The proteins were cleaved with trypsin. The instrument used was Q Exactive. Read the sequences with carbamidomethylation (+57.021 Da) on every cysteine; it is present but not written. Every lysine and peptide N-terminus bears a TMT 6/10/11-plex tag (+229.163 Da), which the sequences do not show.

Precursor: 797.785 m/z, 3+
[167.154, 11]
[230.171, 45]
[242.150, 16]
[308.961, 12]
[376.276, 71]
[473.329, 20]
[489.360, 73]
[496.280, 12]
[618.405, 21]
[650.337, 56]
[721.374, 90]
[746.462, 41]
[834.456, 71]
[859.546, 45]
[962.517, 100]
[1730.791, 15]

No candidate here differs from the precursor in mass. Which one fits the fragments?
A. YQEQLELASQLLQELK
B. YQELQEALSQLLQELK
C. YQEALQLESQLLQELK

Answer: C
Count of matched b and y ions: 6 for A, 6 for B and 9 for C.

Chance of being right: 0.99
Annotated peaks:
- b6+, 962.52
- b4+, 721.37
- y2+, 489.36
- y1+, 376.28
- b5+, 834.46
- b3+, 650.34
- y5+, 859.55
- cleaved tag, 230.17
- y4+, 746.46
- y3+, 618.41
- int LQ, 242.15